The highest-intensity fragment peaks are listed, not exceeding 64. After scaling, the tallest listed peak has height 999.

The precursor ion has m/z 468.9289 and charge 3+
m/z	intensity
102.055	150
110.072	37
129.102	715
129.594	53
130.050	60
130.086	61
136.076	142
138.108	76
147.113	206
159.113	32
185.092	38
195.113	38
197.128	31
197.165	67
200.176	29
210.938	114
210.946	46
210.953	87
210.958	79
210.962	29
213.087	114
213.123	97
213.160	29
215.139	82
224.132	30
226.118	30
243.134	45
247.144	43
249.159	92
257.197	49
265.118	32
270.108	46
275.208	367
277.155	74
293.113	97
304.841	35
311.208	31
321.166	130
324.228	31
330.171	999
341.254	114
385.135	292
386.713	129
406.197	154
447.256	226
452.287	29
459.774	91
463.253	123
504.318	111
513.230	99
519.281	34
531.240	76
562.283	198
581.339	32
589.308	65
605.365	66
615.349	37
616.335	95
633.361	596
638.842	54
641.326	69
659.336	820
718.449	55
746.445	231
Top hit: KVLYELPDGDKK (confidence 0.99)
Mods: none
Formula: C64H105N15O20
Theoretical neutral mass: 1403.7660 Da
Precursor error: -0.8 ppm
Matched intensity: 87%
Bonds covered: 10 of 11
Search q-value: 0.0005
Source protein: Uncharacterized protein YddM (yddM, P96650)
Position in protein: 260-271
Precursor neutral mass: 1403.765 Da
Order not fixed by the main ion series: G9-D10
Peak identities: 330.17 [y6++], 659.34 [y6+], 129.10 [y1-H2O+], 633.36 [b5+], 275.21 [y2+], 385.14 [int PDGD], 746.45 [b6+], 447.26 [y4+], 147.11 [y1+], 562.28 [y5+], 406.20 [int LYE], 102.06 [immonium E], 136.08 [immonium Y], 321.17 [y6-H2O++], 386.71 [y7++], 463.25 [precursor-NH3+++], 213.09 [int PD], 341.25 [b3+], 504.32 [b4+], 513.23 [int PDGDK], 293.11 [int YE], 616.34 [b5-NH3+], 249.16 [int LY-CO], 215.14 [int EL-CO], 138.11 [y2++], 277.16 [int LY], 641.33 [y6-H2O+], 605.37 [a5+], 589.31 [y10++], 130.09 [y1-NH3+], 718.45 [a6+], 638.84 [y11++], 129.59 [y2-NH3++], 257.20 [y2-H2O+], 270.11 [int PDG], 243.13 [int EL], 185.09 [int PD-CO], 615.35 [b5-H2O+], 519.28 [int LYEL], 265.12 [int YE-CO], 324.23 [b3-NH3+], 224.13 [y4++], 200.18 [a2+], 213.16 [int VL]

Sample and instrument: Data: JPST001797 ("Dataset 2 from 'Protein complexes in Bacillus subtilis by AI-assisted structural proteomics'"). Organism: Bacillus subtilis subsp. subtilis str. 168. Sample conditions: strain: 168; material: cell debris (insoluble fraction); treatment: in-cell crosslinking with DSSO; fraction: SCX 14. The proteins underwent trypsin digestion. The experiment used Q Exactive HF as its mass spectrometer.